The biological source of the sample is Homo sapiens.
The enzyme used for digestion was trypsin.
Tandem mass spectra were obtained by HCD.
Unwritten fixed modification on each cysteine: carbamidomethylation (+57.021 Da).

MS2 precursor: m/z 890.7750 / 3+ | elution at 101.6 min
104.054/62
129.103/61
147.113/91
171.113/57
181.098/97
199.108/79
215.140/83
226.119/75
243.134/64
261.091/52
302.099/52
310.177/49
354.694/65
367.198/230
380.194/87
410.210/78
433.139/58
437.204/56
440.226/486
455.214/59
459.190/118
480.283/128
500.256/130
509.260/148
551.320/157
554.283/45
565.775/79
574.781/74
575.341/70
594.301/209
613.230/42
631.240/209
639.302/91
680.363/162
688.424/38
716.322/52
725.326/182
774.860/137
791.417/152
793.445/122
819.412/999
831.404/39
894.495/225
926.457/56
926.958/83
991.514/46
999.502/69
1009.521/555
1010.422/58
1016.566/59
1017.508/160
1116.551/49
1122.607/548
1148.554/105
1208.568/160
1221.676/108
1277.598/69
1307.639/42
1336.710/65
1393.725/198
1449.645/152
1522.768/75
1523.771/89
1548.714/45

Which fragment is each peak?
104.054 -> imm M | 129.103 -> y1-H2O | 147.113 -> y1 | 171.113 -> internal-LG | 181.098 -> internal-PT-H2O | 199.108 -> internal-PT | 215.140 -> internal-TL | 226.119 -> internal-PQ | 243.134 -> internal-LE | 261.091 -> internal-ME | 302.099 -> internal-EGD | 310.177 -> y2 | 367.198 -> y3 | 380.194 -> internal-PGPQ | 410.210 -> b8++ | 433.139 -> internal-MEGD | 440.226 -> b4 | 459.190 -> internal-PTME | 480.283 -> y4 | 500.256 -> b10-H2O++ | 509.260 -> b10++ | 551.320 -> y5 | 565.775 -> b11-H2O++ | 574.781 -> b11++ | 594.301 -> b6 | 631.240 -> internal-PTMEGD | 639.302 -> b12++ | 680.363 -> y6 | 716.322 -> b14-H2O++ | 725.326 -> b14++ | 774.860 -> b15++ | 791.417 -> a8 | 793.445 -> y7 | 819.412 -> b8 | 831.404 -> b16++ | 894.495 -> y8 | 926.457 -> y17++ | 926.958 -> y17++ isotope | 991.514 -> y9-H2O | 999.502 -> b10-H2O | 1009.521 -> y9 | 1017.508 -> b10 | 1122.607 -> y10 | 1148.554 -> b11 | 1221.676 -> y11 | 1277.598 -> b12 | 1336.710 -> y12 | 1393.725 -> y13 | 1449.645 -> b14 | 1522.768 -> y14 | 1523.771 -> y14 isotope | 1548.714 -> b15

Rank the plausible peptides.
RGPEPGPQPTMEGDVLDTLEALGYK (99%)

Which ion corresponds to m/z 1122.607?
m/z 1122.607 represents y10, namely the last 10 residues (LDTLEALGYK), charge 1+.

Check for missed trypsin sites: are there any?
1, after R1.

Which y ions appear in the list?
y1, y2, y3, y4, y5, y6, y7, y8, y9, y10, y11, y12, y13, y14 and y17.

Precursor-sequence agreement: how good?
That is an error of +0.9 ppm, since the calculated m/z is 890.7742.